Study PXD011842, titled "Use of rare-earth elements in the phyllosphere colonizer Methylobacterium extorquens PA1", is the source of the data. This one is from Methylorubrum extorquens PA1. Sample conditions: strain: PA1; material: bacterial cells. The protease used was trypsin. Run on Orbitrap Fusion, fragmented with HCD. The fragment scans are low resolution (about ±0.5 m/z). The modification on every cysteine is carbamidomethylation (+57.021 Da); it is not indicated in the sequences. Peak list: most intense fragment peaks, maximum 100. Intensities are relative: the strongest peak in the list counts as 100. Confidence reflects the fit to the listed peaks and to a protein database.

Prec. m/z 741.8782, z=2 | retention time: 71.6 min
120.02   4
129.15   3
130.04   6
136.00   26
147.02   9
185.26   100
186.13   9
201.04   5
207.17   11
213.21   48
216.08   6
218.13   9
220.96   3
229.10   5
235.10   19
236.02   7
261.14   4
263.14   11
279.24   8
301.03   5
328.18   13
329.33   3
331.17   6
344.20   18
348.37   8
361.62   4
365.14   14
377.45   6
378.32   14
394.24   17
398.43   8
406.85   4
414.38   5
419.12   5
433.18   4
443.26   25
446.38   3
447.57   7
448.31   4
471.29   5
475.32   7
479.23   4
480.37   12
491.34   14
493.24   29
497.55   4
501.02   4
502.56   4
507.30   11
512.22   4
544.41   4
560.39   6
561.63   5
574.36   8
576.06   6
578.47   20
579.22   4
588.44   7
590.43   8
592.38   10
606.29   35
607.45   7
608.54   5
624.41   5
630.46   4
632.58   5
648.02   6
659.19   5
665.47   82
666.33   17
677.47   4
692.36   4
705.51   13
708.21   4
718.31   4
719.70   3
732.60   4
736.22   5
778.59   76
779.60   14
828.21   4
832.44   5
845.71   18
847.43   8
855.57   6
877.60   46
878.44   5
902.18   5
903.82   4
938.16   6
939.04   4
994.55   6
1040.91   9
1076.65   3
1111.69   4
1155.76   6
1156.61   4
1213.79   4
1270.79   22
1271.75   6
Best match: VLDDYVIGQDFAK
Assignment confidence: 99%
Formula: C68H103N15O22
Calculated monoisotopic mass: 1481.7402 Da
Error: +1.1 ppm
Explained intensity: 57%
Bond coverage: 10 of 12
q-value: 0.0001
Protein: ATP-dependent Clp protease ATP-binding subunit ClpX (clpX, A9W5F6)
Location: 72-84
Protein's organism: Methylorubrum extorquens
Precursor neutral mass: 1481.742 Da
Assignments: 147.02: y1 | 218.13: y2 | 365.14: y3 | 480.37: y4 | 665.47: y6 | 778.59: y7 | 877.60: y8 | 1155.76: y10 | 1270.79: y11 | 213.21: b2 | 328.18: b3 | 443.26: b4 | 606.29: b5 | 705.51: b6 | 129.15: y1-H2O | 348.37: y3-NH3 | 590.43: y5-H2O | 588.44: b5-H2O | 185.26: a2 | 578.47: a5 or y10²⁺ | 136.00: Imm-Y | 607.45: b5 M+1 | 666.33: y6 M+1 | 779.60: y7 M+1 | 878.44: y8 M+1 | 1156.61: y10 M+1 | 1271.75: y11 M+1